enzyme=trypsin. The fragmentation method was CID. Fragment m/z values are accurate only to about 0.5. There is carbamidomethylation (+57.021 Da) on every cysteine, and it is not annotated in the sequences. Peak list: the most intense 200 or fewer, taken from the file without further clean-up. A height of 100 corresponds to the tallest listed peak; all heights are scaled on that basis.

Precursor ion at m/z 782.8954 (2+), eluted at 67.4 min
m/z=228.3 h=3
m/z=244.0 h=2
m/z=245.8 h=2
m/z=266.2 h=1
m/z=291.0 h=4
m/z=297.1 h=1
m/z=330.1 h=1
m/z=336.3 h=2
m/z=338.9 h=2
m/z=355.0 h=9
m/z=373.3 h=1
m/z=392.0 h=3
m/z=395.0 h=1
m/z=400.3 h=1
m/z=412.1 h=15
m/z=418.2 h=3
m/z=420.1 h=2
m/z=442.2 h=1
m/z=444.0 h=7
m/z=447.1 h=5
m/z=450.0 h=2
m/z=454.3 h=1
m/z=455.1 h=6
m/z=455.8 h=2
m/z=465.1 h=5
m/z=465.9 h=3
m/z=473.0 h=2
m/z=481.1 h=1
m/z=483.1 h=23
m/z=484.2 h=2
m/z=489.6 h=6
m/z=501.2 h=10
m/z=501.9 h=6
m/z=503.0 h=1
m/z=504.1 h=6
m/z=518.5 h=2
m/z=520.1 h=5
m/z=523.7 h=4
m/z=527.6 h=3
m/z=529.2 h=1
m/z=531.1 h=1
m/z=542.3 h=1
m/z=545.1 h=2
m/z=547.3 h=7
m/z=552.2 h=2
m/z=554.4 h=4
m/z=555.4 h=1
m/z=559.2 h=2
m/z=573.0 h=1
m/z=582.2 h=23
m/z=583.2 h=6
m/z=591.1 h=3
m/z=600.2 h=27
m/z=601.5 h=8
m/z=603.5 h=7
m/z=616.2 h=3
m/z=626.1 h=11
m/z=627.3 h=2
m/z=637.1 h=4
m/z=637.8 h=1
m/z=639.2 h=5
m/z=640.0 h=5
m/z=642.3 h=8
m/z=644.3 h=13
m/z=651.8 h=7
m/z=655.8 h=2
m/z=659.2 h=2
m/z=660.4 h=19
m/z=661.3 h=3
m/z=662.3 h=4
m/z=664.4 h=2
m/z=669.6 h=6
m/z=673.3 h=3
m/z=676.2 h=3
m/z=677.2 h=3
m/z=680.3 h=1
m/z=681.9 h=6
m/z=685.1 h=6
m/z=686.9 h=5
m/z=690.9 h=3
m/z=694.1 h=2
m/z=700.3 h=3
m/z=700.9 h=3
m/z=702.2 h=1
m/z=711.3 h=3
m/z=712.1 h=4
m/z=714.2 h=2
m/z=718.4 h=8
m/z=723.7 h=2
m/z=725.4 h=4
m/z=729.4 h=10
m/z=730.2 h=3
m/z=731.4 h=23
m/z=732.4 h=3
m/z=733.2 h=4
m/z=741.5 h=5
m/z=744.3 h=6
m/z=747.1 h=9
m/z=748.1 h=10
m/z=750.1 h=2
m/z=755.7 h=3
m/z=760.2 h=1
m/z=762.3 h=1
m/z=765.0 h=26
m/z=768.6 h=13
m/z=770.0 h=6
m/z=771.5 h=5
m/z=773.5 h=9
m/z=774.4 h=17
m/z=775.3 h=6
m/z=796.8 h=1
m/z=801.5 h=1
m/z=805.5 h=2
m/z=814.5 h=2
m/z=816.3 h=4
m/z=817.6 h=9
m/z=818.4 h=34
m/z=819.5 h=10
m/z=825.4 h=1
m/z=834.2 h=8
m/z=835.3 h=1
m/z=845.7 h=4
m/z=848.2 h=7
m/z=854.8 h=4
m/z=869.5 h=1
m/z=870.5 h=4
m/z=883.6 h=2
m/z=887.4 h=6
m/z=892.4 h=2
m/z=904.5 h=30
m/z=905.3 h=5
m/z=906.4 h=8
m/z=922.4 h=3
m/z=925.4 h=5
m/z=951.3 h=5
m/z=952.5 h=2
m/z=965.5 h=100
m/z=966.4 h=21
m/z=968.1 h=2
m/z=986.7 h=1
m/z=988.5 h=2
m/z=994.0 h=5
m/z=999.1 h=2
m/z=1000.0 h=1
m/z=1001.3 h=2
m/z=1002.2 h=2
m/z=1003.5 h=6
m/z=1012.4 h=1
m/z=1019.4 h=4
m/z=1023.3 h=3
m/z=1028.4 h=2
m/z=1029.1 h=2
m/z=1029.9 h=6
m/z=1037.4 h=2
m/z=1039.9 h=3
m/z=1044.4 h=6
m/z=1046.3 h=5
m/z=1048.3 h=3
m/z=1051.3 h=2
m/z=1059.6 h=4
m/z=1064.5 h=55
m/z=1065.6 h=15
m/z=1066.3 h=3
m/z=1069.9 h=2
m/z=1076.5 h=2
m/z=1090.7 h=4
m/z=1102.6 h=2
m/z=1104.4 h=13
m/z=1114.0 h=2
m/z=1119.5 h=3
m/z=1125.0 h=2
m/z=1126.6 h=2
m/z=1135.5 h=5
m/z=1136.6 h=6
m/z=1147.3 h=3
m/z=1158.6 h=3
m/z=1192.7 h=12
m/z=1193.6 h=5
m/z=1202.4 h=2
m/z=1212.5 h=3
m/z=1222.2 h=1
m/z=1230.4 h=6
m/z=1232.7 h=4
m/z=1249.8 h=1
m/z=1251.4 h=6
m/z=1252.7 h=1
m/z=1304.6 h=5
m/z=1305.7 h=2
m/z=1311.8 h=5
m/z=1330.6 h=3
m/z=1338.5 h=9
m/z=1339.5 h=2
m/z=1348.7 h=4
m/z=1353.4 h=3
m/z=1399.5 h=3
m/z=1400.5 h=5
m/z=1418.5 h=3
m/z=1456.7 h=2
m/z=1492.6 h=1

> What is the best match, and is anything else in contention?
1) EDQGAVFSAIETVAK: 99%

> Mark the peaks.
y4 (418.2), y5 (547.3), y6 (660.4), y7 (731.4), y8 (818.4), y9 (965.5), y10 (1064.5), y11 (1135.5), y12 (1192.7), b5 (501.2), b6 (600.2), b3-H2O (355.0), b4-H2O (412.1), b5-H2O (483.1), b6-H2O (582.2), b8-H2O (816.3), b9-H2O (887.4), b13-NH3 (1330.6), y6 isotope (661.3), y7 isotope (732.4), y8 isotope (819.5), y9 isotope (966.4), y10 isotope (1065.6), y12 isotope (1193.6)

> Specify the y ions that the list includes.
y4, y5, y6, y7, y8, y9, y10, y11 and y12.

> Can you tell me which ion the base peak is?
m/z 965.5 represents y9, namely the last 9 residues (FSAIETVAK), charge 1+.